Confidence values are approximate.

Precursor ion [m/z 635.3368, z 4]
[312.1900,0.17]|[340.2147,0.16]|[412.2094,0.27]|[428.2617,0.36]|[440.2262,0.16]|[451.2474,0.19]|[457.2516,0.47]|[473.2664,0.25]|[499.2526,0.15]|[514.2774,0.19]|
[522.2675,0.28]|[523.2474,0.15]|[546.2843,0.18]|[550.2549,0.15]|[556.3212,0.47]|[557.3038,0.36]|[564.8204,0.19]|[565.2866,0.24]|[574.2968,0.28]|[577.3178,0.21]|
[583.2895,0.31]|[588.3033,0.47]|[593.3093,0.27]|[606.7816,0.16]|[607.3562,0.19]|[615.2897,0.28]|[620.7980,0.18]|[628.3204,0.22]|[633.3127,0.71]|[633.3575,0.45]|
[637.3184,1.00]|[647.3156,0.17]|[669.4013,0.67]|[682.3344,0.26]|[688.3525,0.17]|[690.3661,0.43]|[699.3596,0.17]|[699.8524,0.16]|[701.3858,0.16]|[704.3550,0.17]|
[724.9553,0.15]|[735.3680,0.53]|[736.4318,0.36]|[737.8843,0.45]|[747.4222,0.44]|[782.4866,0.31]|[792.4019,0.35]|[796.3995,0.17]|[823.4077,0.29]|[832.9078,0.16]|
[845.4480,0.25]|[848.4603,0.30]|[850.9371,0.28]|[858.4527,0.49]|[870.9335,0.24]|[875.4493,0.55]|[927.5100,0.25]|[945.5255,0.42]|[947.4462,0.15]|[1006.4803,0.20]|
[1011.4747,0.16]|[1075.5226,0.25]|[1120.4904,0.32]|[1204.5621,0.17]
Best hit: VETGM(+15.99)IKPGM(+15.99)VVTFAPTGLTTEVK
Confidence: 90%
PTMs: oxidation on M5 and oxidation on M10; Elemental formula: C112H188N26O36S2; Share of listed intensity explained: 14%; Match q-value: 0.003; Neutral mass: 2537.318 Da
Fragment matches:
| m/z | ion |
|---|---|
| 588.3033 | b11++ |
| 747.4222 | y7 |
| 945.5255 | y9 |
| 848.4603 | y8 |
| 927.5100 | y9-H2O |
| 473.2664 | y9++ |
| 577.3178 | y5 |
| 688.3525 | b13++ |
| 647.3156 | b6 |

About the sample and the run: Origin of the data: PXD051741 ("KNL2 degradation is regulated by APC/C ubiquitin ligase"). The sample is from Arabidopsis thaliana. The digesting enzyme was trypsin. MS instrument: maXis.